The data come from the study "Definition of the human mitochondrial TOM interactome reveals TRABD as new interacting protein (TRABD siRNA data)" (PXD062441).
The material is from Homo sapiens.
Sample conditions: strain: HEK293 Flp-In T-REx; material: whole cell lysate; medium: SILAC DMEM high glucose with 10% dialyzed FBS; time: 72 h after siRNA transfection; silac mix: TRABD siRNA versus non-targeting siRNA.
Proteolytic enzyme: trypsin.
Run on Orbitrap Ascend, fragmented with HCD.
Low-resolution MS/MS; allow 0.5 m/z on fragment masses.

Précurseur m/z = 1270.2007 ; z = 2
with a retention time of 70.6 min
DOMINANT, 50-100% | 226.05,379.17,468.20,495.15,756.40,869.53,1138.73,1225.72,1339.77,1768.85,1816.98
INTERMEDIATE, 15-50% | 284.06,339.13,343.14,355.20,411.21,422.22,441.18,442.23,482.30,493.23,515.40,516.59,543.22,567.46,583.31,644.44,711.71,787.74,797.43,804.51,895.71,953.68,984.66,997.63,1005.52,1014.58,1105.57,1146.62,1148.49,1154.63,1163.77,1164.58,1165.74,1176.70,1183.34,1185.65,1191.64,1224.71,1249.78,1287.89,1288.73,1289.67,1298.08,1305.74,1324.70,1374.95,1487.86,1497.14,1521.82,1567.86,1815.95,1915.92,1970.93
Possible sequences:
#1 QITIIDSPSFIVSPLNSSSALALR(+10) - 0.85
#2 something unlisted - 0.15
Elemental formula: C107[13C]6H189N25[15N]4O36
Error: -2.5 ppm
Explained intensity: 15%
Bonds covered: 7 of 23
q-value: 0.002
Source protein: Guanine nucleotide-binding protein-like 3 (GNL3, Q9BVP2)
Residues: 300-323
Taxon: Homo sapiens
Ions assigned:
- 1225.72: y12
- 1138.73: y11
- 1768.85: y17
- 1324.70: y13
- 482.30: y4
- 1970.93: y19
- 797.43: y8-NH3
- 343.14: b3